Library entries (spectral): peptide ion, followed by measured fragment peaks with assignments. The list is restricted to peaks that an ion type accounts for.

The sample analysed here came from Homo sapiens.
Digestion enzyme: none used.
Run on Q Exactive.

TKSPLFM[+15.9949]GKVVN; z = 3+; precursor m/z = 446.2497
120.081(100) = imm(F)
133.061(22) = y1
212.139(4) = b2-H2O
230.150(10) = b2
285.192(5) = int(GKV)
299.173(4) = b3-H2O
317.181(5) = b3
333.157(5) = int(M[+15.9949]GK)
384.261(4) = int(GKVV)
386.240(5) = a4
414.234(3) = b4
432.228(5) = int(M[+15.9949]GKV)
516.316(10) = y5
527.321(7) = b5
599.354(4) = y6-CH4SO
663.355(6) = y6
674.390(3) = b6
Posterior probability: 99%

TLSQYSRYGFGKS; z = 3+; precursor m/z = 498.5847
120.081(14) = imm(F)
136.076(11) = imm(Y)
186.124(15) = int(GK)
187.144(100) = a2
215.139(12) = b2
216.098(19) = int(SQ)
234.145(4) = y2
291.167(3) = y3
622.295(6) = b11-NH3++
796.411(16) = y7-H2O
814.424(4) = y7
901.453(16) = y8
1064.516(41) = y9
1175.557(6) = y10-NH3
1192.576(6) = y10
1261.596(5) = y11-H2O
1279.603(16) = y11
Posterior probability: 99%

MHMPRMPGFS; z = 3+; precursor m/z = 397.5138
106.050(56) = y1
120.081(100) = imm(F)
241.111(12) = a2
253.122(5) = y2
269.107(58) = b2
400.147(14) = b3
539.277(20) = int(PRMPG)
653.304(13) = b5
686.345(11) = int(PRMPGF)
773.377(7) = y7-H2O
910.425(15) = a8
938.420(35) = b8
Posterior probability: 99%

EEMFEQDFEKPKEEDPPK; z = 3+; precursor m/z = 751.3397
195.113(3) = int(PP)
213.087(5) = int(DP)
226.155(9) = y2-H2O
231.098(15) = a2
241.082(9) = b2-H2O
244.166(29) = y2
249.124(4) = int(FE-CO)
251.122(7) = int(MF-CO)
259.093(19) = b2
277.119(9) = int(FE)
279.117(3) = int(MF)
323.209(4) = y3-H2O
341.219(100) = y3
372.122(12) = b3-H2O
390.134(3) = b3
520.201(6) = int(FEQD)
599.268(17) = int(PKEED)
921.468(3) = y8-H2O
939.481(16) = y8
1067.575(7) = y9
1196.618(3) = y10
1458.718(3) = y12
1569.742(6) = y13-NH3
1586.767(5) = y13
1697.805(6) = y14-H2O
1715.812(10) = y14
1862.889(10) = y15
Posterior probability: 99%